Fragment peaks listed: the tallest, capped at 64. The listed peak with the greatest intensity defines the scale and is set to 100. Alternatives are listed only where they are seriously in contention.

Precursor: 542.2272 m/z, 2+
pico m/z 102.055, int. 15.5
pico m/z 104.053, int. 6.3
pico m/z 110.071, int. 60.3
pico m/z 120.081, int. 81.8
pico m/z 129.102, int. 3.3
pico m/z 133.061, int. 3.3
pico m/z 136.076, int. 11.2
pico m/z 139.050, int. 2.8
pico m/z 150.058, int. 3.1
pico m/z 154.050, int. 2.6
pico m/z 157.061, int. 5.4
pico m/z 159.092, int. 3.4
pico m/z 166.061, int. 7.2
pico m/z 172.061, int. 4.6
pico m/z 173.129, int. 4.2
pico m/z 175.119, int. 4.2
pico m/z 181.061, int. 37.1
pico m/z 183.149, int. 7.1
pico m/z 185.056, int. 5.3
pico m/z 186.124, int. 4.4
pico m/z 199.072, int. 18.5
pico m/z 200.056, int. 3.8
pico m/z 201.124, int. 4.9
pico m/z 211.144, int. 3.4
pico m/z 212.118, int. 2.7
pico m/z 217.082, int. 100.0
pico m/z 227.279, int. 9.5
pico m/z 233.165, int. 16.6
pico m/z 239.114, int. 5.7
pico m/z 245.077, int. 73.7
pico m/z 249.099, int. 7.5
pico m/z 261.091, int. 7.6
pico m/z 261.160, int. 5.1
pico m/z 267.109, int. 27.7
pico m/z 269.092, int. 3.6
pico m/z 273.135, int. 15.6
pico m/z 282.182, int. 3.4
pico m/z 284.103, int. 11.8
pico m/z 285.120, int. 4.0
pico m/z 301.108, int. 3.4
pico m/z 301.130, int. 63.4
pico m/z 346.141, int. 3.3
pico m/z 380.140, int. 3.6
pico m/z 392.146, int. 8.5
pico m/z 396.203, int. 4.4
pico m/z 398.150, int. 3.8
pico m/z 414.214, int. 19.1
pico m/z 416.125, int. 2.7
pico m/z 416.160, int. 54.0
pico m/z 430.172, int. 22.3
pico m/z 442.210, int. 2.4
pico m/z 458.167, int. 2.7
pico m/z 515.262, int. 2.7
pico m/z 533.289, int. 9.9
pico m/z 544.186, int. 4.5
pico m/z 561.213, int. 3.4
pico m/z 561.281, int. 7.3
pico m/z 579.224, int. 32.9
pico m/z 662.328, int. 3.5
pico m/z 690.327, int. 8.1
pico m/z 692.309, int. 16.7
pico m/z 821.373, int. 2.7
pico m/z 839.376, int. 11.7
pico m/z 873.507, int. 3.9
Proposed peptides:
1. DEFIYHEM (confidence 98%)
Modified residues: none
Molecular formula: C49H66N10O16S
Calculated monoisotopic mass: 1082.4379 Da
Precursor mass error: +1.8 ppm
Matched intensity: 76%
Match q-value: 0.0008
Specificity: one end was not made by the enzyme
What each peak is: 150.06 y1 | 416.16 y3 | 579.22 y4 | 692.31 y5 | 839.38 y6 | 245.08 b2 | 392.15 b3 | 261.09 y2-H2O | 398.15 y3-H2O | 561.21 y4-H2O | 821.37 y6-H2O | 217.08 a2 | 233.17 internal-FI-CO | 239.11 internal-HE-CO | 249.10 internal-HE-H2O | 261.16 internal-FI | 267.11 internal-HE | 273.14 internal-YH-CO | 301.13 internal-YH | 414.21 internal-IYH | 430.17 internal-YHE | 561.28 internal-FIYH | 102.06 Imm-E | 104.05 Imm-M | 110.07 Imm-H | 120.08 Imm-F | 136.08 Imm-Y

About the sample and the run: Digest: trypsin. Fragmented by HCD.